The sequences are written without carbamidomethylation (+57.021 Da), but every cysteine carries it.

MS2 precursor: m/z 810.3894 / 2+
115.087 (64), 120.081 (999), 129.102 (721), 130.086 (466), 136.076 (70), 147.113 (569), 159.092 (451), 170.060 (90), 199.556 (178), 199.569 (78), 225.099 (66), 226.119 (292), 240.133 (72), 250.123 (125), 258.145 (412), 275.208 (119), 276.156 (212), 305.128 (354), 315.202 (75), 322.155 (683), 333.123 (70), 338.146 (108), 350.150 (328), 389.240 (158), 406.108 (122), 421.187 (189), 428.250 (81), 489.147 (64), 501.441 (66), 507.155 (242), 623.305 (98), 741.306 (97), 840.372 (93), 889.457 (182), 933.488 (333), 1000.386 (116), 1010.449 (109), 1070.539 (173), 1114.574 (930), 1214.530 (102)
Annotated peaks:
147.11  y1 +K
276.16  y2 +E
389.24  y3 +L
933.49  y8
1070.54  y9 +H
350.15  b2 +WY
421.19  b3 +A
129.10  y1-18
130.09  y1-17
258.15  y2-18
1000.39  b8-17
322.16  a2
225.10  HS internal
338.15  AEH internal
136.08  immonium Y
159.09  immonium W
Best match: WYAEHSENLTLEK
Confidence: near certain
Modified residues: none
Molecular formula: C73H106N18O24
Calculated monoisotopic mass: 1618.7627 Da
Precursor mass error: +0.9 ppm
Explained intensity: 52%
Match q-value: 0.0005
From protein: NADH dehydrogenase [ubiquinone] 1 alpha subcomplex subunit 12 (G4LYT5)
Protein positions: 103-115
Taxon: Schistosoma mansoni
Measured neutral mass: 1618.764 Da

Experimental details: The sample comes from Schistosoma mansoni. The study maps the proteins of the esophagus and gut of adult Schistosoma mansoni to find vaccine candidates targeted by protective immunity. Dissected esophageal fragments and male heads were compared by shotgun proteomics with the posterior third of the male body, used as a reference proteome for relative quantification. Sample details: material: esophageal fragment; time: adult, 45 days after mouse infection. Cleavage enzyme: trypsin.